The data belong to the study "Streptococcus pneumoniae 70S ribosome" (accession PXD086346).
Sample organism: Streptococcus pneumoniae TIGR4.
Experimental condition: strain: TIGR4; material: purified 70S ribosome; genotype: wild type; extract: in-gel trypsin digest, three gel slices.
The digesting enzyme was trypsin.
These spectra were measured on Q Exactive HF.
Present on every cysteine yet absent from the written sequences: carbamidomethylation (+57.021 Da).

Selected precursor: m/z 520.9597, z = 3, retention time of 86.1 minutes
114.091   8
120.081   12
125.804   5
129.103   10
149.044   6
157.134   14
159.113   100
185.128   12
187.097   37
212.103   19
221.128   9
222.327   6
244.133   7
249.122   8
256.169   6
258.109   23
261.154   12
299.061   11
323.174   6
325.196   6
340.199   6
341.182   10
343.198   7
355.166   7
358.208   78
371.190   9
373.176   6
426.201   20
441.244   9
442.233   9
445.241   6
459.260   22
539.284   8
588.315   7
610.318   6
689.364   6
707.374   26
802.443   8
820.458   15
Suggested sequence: SVADAIAILTFTPNK
Confidence: 90%
Modified residues: none | Monoisotopic mass: 1559.8559 Da | Backbone bonds with an ion: 6 of 14 | Protein match: Large ribosomal subunit protein uL22 (rplV, P61182) | Location: 32-46 | Species: Streptococcus pneumoniae | Neutral mass: 1559.857 Da
Annotated peaks:
159.113	a2
358.208	y3
707.374	y6
258.109	internal-ADA
459.260	y4
426.201	b5-H2O
212.103	internal-PN
820.458	y7
157.134	internal-AI-CO
261.154	y2
185.128	internal-AI
120.081	F immonium
341.182	y3-NH3
129.103	y1-H2O
371.190	internal-ADAI
441.244	y4-H2O
221.128	y4-H2O^2+
442.233	y4-NH3
802.443	y7-H2O
539.284	b6-H2O
249.122	internal-TF
244.133	y2-NH3
355.166	b4-H2O
588.315	y5-H2O
340.199	y3-H2O
689.364	y6-H2O
610.318	b7-H2O
373.176	b4